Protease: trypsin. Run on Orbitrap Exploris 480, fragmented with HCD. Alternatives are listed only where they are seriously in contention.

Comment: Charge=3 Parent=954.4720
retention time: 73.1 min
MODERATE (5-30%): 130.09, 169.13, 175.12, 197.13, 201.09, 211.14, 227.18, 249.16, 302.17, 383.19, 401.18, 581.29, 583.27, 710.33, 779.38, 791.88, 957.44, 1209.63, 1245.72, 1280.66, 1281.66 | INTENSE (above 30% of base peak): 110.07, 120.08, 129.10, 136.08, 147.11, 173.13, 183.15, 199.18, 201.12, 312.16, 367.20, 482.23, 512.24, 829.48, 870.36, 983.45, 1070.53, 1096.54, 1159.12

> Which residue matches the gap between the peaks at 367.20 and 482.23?
Gap 115.03: aspartate (D), residue mass 115.03.

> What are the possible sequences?
TVENFTHAGLPVDAEAILLC(cam)EVDGYK
P(correct): 0.99

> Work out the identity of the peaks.
1070.53 is b10, 983.45 is y8, 1096.54 is y9, 136.08 is imm Y, 870.36 is y7, 120.08 is imm F, 173.13 is a2, 147.11 is y1, 129.10 is y1-H2O, 312.16 is b3-H2O, 201.12 is b2, 367.20 is y3, 482.23 is y4, 183.15 is internal LP-CO, 512.24 is internal PVDAE, 199.18 is internal IL-CO, 110.07 is imm H, 211.14 is internal LP, 1209.63 is y10, 130.09 is y1-NH3, 583.27 is internal PVDAEA, 227.18 is internal IL, 1281.66 is y11 M+1, 302.17 is a3, 710.33 is y6, 197.13 is internal PV, 169.13 is internal PV-CO, 581.29 is y5, 957.44 is b9, 1280.66 is y11, 201.09 is internal AE, 383.19 is internal PVDA

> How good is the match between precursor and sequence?
From the calculated m/z, 954.4724, an error of -0.4 ppm follows.